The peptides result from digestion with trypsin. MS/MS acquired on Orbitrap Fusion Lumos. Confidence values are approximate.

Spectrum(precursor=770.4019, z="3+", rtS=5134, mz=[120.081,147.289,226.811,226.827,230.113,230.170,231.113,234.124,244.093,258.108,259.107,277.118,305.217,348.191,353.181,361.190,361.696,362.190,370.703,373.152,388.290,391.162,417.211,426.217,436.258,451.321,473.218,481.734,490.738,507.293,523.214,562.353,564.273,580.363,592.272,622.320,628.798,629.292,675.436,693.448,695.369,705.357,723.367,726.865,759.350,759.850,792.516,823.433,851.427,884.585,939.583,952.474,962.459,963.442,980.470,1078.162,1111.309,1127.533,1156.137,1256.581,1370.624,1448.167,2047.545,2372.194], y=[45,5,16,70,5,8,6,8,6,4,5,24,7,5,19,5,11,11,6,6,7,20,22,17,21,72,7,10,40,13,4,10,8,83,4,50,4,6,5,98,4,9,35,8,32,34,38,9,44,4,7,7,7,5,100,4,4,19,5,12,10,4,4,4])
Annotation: {"120.081": "immonium F", "230.113": "internal TQ", "244.093": "internal EN", "258.108": "internal QE", "259.107": "internal EF-H2O", "277.118": "internal EF", "305.217": "tag ion", "361.190": "internal NFV", "373.152": "internal FEN-H2O", "391.162": "internal FEN", "436.258": "b1", "451.321": "y1", "507.293": "b2", "562.353": "y2-H2O", "580.363": "y2", "622.320": "b3", "675.436": "y3-H2O", "693.448": "y3", "695.369": "a4", "705.357": "b4-H2O", "723.367": "b4", "792.516": "y4", "823.433": "a5", "851.427": "b5", "939.583": "y5", "952.474": "a6", "962.459": "b6-H2O", "963.442": "b6-NH3", "980.470": "b6", "1127.533": "b7", "1256.581": "b8", "1370.624": "b9"}
Proposed peptide: [TMTpro]-MADTQEFENFVLEK[TMTpro]
ID confidence: 99%
Lower-ranked matches: none
Chemical formula: C91[13C]14H163N19[15N]4O32S; Precursor error: -2.9 ppm; Cleavages seen: 13 of 13; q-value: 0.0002; Measured neutral mass: 2308.184 Da; Order not shown by the fragments: none